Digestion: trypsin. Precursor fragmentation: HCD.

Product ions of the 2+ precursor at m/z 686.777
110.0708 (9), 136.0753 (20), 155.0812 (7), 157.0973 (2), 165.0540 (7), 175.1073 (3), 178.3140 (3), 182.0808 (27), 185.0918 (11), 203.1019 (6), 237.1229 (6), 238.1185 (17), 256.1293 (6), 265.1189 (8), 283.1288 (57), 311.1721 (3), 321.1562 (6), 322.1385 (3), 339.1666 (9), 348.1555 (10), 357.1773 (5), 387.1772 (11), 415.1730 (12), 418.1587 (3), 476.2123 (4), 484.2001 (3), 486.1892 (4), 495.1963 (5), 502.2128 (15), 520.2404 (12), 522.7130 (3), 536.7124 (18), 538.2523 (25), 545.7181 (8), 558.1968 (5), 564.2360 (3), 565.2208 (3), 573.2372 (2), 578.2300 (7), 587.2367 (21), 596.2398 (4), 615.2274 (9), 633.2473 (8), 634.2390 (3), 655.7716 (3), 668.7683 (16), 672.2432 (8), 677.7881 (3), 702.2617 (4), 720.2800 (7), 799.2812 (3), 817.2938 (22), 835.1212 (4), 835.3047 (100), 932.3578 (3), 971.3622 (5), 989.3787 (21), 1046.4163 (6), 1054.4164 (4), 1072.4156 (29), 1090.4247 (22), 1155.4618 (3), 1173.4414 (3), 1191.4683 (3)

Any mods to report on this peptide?
No, none to report.

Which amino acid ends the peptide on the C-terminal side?
Y = tyrosine.

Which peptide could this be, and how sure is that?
{"YGGHSMSDPGTTY": "99%"}

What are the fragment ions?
{"imm. H": 110.0708, "imm. Y": 136.0753, "PG internal": 155.0812, "TT-CO internal": 175.1073, "y(1)": 182.0808, "TT-H2O internal": 185.0918, "TT internal": 203.1019, "PGT-H2O internal": 238.1185, "PGT internal": 256.1293, "y(2)-H2O": 265.1189, "y(2)": 283.1288, "PGTT internal": 357.1773, "a(4)": 387.1772, "b(4)": 415.1730, "b(8)^2": 418.1587, "b(5)-H2O": 484.2001, "b(10)-H2O^2": 486.1892, "b(10)^2": 495.1963, "b(5)": 502.2128, "y(5)-H2O": 520.2404, "b(11)-H2O^2": 536.7124, "y(5)": 538.2523, "b(11)^2": 545.7181, "b(12)-H2O^2": 587.2367, "b(12)^2": 596.2398, "b(6)-H2O": 615.2274, "b(6)": 633.2473, "b(7)-H2O": 702.2617, "b(7)": 720.2800, "b(8)-H2O": 817.2938, "b(8)": 835.3047, "b(9)": 932.3578, "b(10)-H2O": 971.3622, "b(10)": 989.3787, "b(11)-H2O": 1072.4156, "b(11)": 1090.4247, "b(12)": 1191.4683}

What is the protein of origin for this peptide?
Pyruvate dehydrogenase E1 component subunit alpha (B0I71DRAFT_132741, A0A1H6Q2I3, Yarrowia lipolytica), residues 290 to 302; the same sequence is also encoded elsewhere (other genes: 4).

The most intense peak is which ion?
That's b(8) at m/z 835.3047, in other words the first 8 residues (YGGHSMSD), charge 1+.

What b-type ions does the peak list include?
b4, b5, b6, b7, b8, b9, b10, b11 and b12.

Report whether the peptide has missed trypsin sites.
Missed cleavages: none.